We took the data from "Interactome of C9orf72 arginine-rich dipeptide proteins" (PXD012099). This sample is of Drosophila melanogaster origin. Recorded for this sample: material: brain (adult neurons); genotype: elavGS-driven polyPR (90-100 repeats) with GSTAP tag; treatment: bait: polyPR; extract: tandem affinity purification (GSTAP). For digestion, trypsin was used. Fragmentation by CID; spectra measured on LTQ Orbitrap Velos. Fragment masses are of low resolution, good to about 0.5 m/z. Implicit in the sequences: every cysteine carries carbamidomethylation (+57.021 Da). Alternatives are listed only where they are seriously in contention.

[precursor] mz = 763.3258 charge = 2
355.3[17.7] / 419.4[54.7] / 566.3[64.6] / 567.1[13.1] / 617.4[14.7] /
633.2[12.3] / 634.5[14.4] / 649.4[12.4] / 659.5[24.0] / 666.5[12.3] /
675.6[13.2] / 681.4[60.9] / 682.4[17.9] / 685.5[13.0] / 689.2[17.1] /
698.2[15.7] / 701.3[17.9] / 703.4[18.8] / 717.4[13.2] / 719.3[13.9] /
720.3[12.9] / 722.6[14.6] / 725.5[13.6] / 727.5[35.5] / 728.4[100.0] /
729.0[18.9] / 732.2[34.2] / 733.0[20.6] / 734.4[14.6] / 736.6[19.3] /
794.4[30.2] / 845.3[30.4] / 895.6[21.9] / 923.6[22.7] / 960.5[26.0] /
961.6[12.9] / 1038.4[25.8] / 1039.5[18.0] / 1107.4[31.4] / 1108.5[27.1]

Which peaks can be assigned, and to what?
* 419.4 = y3
* 566.3 = y4
* 567.1 = y4 isotope
* 681.4 = y5
* 682.4 = y5 isotope
* 732.2 = b5
* 794.4 = y6
* 845.3 = b6
* 923.6 = y7
* 960.5 = b7
* 961.6 = b7 isotope
* 1038.4 = y8
* 1039.5 = y8 isotope
* 1107.4 = b8
* 1108.5 = b8 isotope

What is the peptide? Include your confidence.
DWWDELDFPM(+15.99)R
Estimated confidence: high, 98%